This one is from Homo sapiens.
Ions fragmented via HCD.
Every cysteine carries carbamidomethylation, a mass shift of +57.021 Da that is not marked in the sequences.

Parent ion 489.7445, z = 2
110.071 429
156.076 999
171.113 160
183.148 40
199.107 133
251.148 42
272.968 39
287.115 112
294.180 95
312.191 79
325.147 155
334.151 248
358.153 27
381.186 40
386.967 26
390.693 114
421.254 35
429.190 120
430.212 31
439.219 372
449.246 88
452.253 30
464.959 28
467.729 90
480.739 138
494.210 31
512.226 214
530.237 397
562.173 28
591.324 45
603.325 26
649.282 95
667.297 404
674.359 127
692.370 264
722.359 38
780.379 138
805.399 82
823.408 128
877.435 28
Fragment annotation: y1 +H = 156.076, y2 +M = 287.115, y3 +A = 358.153, y4 +A = 429.190, y5 +T = 530.237, y6 +H = 667.297, y6²⁺ = 334.151, y7 +L = 780.379, y7²⁺ = 390.693, y8 +P = 877.435, y8²⁺ = 439.219, b2 +TP = 199.107, b3 +L = 312.191, b4 +H = 449.246, b7 +TAA = 692.370, b8 +M = 823.408, y5-H2O = 512.226, y6-H2O = 649.282, y6-H2O²⁺ = 325.147, y8-H2O²⁺ = 430.212, b3-H2O = 294.180, b6-H2O = 603.325, b7-H2O = 674.359, b8-H2O = 805.399, a2 = 171.113, a4 = 421.254, precursor-H2O²⁺ = 480.739, int LH = 251.148, int HTAA = 381.186, int PLHTAA = 591.324, immonium H = 110.071
Proposed peptide: TPLHTAAMH (0.99)
Formula: C42H67N13O12S; Share of listed intensity explained: 94%; Measured neutral mass: 977.474 Da; Order not shown by the fragments: none